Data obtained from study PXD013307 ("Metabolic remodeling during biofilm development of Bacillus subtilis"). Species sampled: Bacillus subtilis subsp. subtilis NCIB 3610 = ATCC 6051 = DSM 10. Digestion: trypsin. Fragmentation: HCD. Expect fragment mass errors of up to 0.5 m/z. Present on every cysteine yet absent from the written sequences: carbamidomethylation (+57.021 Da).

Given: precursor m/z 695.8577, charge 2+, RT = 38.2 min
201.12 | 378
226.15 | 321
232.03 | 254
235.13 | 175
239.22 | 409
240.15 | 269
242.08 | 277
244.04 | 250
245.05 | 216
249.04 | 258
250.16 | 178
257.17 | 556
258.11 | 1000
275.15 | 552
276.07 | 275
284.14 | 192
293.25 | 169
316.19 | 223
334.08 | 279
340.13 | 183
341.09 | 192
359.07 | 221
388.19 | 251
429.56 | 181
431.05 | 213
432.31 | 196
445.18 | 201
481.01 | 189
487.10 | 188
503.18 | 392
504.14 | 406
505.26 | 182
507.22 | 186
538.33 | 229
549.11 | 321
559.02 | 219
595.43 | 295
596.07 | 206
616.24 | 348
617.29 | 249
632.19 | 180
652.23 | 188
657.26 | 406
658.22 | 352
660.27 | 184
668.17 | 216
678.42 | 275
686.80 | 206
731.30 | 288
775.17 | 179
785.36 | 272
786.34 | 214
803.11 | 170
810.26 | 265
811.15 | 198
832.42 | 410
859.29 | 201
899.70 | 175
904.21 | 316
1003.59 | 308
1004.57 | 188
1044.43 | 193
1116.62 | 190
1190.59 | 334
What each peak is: b2 (201.12); y2-H2O (257.17); y2-NH3 (258.11); y2 (275.15); b3 (316.19); y3 (388.19); b4 (431.05); y8++ (481.01); y9++ (538.33); y10++ (596.07); y5 (616.24); b6 (660.27); prec-H2O++ (686.80); y6 (731.30); y7 (832.42); b10 (1116.62); y10 (1190.59)
Match: SIDDKTDEVIQK
Assignment confidence: 0.99
Molecular formula: C58H99N15O24
Calculated monoisotopic mass: 1389.6987 Da
Precursor error: +1.5 ppm
Explained intensity: 33%
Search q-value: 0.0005
Protein match: Dihydrolipoyllysine-residue acetyltransferase component of pyruvate dehydrogenase complex (pdhC, P21883)
Location: 290-301
Taxon: Bacillus subtilis
Precursor neutral mass: 1389.701 Da
Specificity: one end was not made by the enzyme